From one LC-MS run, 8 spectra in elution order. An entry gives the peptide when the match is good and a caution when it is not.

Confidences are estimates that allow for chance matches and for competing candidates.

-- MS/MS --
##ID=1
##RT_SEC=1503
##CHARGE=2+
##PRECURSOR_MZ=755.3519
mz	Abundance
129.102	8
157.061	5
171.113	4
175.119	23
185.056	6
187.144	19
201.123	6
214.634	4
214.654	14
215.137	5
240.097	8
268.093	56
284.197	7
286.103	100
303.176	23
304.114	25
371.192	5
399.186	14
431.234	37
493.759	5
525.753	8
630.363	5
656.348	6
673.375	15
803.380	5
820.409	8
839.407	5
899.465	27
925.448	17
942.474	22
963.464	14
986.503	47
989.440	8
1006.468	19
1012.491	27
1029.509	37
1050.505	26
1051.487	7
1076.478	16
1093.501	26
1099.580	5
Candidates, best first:
#1 DSTLSGEM(+15.99)AK(+43.01)QQR [90%]
Precursor error: +0.2 ppm; Explained intensity: 58%; Species: Dreissena polymorpha; Observed mass: 1508.689 Da
Matched peaks: 175.12 -> y(1), 185.06 -> b(2)-H2O, 187.14 -> internal TL-CO, 201.12 -> internal LS, 215.14 -> internal TL, 286.10 -> b(3)-H2O, 303.18 -> y(2), 304.11 -> b(3), 399.19 -> b(4)-H2O, 431.23 -> y(3), 656.35 -> y(5)-NH3, 673.38 -> y(5), 803.38 -> y(6)-NH3, 820.41 -> y(6), 942.47 -> y(8)-CH4SO, 989.44 -> y(8)-NH3, 1006.47 -> y(8), 1029.51 -> y(9)-CH4SO, 1076.48 -> y(9)-NH3, 1093.50 -> y(9)

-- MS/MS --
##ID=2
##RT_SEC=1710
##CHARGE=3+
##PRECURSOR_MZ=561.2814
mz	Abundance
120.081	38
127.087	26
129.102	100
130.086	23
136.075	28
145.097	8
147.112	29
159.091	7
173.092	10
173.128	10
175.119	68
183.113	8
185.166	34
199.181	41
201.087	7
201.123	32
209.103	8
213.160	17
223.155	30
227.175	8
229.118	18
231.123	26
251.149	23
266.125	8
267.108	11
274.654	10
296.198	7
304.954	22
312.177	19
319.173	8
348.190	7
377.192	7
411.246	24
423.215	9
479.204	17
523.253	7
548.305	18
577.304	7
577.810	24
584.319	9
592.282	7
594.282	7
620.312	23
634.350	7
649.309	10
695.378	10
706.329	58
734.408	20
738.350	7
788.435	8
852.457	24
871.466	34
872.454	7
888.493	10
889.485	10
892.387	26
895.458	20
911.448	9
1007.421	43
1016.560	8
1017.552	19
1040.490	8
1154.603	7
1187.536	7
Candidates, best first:
#1 KHEVFETDFHVHR at M+1 [99%]
Explained intensity: 19%; Observed mass: 1680.822 Da (M+1 peak)
Matched peaks: 120.08 -> F immonium, 175.12 -> y(1), 274.65 -> y(4)++, 312.18 -> y(2), 348.19 -> y(5)++, 377.19 -> b(3)-H2O, 411.25 -> y(3), 548.31 -> y(4), 594.28 -> y(9)++, 695.38 -> y(5), 911.45 -> y(7), 1040.49 -> y(8)

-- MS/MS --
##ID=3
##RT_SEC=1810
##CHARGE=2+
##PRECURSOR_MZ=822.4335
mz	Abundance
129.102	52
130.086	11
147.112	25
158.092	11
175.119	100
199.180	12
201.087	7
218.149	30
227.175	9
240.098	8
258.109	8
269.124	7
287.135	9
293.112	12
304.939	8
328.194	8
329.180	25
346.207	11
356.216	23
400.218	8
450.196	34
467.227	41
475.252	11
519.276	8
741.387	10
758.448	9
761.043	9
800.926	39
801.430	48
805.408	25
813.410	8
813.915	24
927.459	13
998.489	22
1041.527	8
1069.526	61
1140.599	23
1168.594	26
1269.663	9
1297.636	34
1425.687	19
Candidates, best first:
#1 AEAARIEGEAAVEQAK at M+1 [90%]
Explained intensity: 50%; Species: Dreissena polymorpha; Observed mass: 1642.852 Da (M+1 peak)
Matched peaks: 129.10 -> y(1)-H2O, 130.09 -> y(1)-NH3, 147.11 -> y(1), 201.09 -> b(2), 218.15 -> y(2), 240.10 -> internal GEA-H2O, 258.11 -> internal GEA, 329.18 -> y(3)-NH3, 346.21 -> y(3), 475.25 -> y(4), 741.39 -> b(7), 813.41 -> prec-NH3++, 813.92 -> prec-NH3++ isotope, 927.46 -> b(9), 998.49 -> b(10), 1041.53 -> a(11), 1069.53 -> b(11), 1140.60 -> a(12), 1168.59 -> b(12), 1297.64 -> b(13), 1425.69 -> b(14)

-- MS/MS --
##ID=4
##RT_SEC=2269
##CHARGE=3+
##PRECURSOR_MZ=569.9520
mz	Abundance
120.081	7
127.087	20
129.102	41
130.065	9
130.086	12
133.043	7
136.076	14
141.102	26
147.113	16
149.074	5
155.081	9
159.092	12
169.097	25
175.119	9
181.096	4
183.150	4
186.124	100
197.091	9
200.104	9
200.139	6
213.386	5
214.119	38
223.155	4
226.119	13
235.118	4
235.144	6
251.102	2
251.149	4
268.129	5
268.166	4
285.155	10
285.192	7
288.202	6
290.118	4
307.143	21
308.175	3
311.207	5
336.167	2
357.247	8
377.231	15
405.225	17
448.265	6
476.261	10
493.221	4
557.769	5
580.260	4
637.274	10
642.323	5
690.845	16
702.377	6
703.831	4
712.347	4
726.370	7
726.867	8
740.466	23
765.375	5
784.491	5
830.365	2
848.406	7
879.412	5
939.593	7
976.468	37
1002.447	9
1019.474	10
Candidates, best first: no reliable match
Observed mass: 1706.834 Da

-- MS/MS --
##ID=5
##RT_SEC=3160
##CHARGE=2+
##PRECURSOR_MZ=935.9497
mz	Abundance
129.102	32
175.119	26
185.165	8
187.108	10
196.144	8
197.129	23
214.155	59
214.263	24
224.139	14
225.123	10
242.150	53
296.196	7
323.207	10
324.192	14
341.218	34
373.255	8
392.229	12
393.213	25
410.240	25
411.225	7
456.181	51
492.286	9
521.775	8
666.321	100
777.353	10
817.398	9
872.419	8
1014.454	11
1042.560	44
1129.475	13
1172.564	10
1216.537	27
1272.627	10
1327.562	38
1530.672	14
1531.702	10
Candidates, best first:
#1 QLVSVQSN(+0.98)GYQPLHGDQ [90%]
Precursor error: -0.5 ppm; Explained intensity: 64%; Species: Dreissena polymorpha; Observed mass: 1869.885 Da
Matched peaks: 187.11 -> internal VS, 214.16 -> a(2), 224.14 -> b(2)-H2O, 225.12 -> b(2)-NH3, 242.15 -> b(2), 323.21 -> b(3)-H2O, 324.19 -> b(3)-NH3, 341.22 -> b(3), 410.24 -> b(4)-H2O, 411.23 -> b(4)-NH3, 456.18 -> y(4), 666.32 -> y(6), 777.35 -> y(7)-NH3, 1014.45 -> y(9), 1129.48 -> y(10), 1216.54 -> y(11), 1327.56 -> y(12)-NH3, 1530.67 -> y(14)

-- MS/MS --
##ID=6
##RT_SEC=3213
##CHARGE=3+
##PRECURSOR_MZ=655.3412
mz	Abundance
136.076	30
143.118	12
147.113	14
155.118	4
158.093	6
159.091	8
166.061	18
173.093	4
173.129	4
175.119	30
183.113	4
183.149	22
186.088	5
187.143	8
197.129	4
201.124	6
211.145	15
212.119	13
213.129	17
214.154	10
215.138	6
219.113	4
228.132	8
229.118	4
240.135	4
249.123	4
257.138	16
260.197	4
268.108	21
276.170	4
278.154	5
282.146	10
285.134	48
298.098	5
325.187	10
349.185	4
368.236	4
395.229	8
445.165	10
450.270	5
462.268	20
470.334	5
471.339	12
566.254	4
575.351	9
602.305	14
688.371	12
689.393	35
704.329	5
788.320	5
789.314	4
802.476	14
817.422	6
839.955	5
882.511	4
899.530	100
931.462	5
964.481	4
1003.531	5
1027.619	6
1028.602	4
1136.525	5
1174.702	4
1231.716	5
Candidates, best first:
#1 FHC(+57.02)TNAGFKPLNILSSR at M+2 [99%]
Explained intensity: 57%; Species: Dreissena polymorpha; Observed mass: 1963.002 Da (M+2 peak)
Matched peaks: 158.09 -> y(1)-NH3, 173.13 -> internal LS-CO, 175.12 -> y(1), 183.11 -> internal LS-H2O, 183.15 -> internal PL-CO, 186.09 -> internal NA, 201.12 -> internal LS, 211.15 -> internal PL, 228.13 -> internal LN, 257.14 -> a(2), 276.17 -> internal FK, 285.13 -> b(2), 298.10 -> internal HC(+57.02), 325.19 -> internal PLN, 349.19 -> y(3), 445.17 -> b(3), 450.27 -> y(8)++, 462.27 -> y(4), 575.35 -> y(5), 689.39 -> y(6), 788.32 -> b(7), 802.48 -> y(7), 882.51 -> y(8)-NH3, 899.53 -> y(8), 1027.62 -> y(9), 1174.70 -> y(10), 1231.72 -> y(11)

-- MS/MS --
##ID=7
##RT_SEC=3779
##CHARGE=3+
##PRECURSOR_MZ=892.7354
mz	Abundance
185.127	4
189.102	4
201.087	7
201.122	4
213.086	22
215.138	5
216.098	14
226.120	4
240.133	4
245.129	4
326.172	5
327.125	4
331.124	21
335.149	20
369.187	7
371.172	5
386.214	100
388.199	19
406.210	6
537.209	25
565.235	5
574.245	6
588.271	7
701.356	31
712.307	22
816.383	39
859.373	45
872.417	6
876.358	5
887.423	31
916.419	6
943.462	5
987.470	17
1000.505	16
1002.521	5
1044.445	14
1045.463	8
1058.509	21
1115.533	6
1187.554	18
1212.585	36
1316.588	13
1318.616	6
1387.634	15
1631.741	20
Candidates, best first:
#1 TNDAGKQEAEPFAEEAKFFTEC(+57.02)R at M+1 [50%]
#2 TNDAGKQ(+0.98)EAEPFAEEAKFFTEC(+57.02)R [40%]
Species: Dreissena polymorpha; Observed mass: 2675.184 Da (M+1 peak)
Matched peaks (best match): 201.09 -> internal EA, 216.10 -> b(2), 245.13 -> internal PF, 331.12 -> b(3), 335.15 -> y(2), 565.24 -> y(4), 712.31 -> y(5), 816.38 -> y(13)++, 859.37 -> y(6), 916.42 -> y(15)++, 987.47 -> y(7), 1044.45 -> b(10), 1058.51 -> y(8), 1187.55 -> y(9), 1316.59 -> y(10), 1387.63 -> y(11), 1631.74 -> y(13)

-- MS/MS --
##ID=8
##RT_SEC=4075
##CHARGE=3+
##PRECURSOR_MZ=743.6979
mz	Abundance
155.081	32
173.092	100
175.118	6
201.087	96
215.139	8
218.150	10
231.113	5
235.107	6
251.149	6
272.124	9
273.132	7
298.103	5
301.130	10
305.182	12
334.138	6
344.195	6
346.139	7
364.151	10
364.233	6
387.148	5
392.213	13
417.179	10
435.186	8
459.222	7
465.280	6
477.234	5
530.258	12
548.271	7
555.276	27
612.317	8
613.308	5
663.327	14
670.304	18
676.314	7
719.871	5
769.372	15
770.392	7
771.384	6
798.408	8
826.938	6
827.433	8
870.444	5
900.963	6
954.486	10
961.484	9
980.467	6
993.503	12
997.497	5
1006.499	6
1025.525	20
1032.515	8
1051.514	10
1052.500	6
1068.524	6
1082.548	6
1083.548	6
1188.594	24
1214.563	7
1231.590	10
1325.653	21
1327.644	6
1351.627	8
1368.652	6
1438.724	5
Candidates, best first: not identified
Observed mass: 2228.072 Da

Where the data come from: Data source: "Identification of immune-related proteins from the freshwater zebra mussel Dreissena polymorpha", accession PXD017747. Sample origin: Dreissena polymorpha. The study looks for immune proteins of the zebra mussel Dreissena polymorpha by exposing pooled hemolymph ex vivo for 4 h to the protozoan Cryptosporidium parvum or to RNA poly I:C (a virus mimic), against unexposed controls. Hemocytes and plasma were analysed separately by label-free shotgun proteomics, with five replicates per condition and compartment. Proteins were subjected to digestion with trypsin. Spectra were acquired on Q Exactive HF.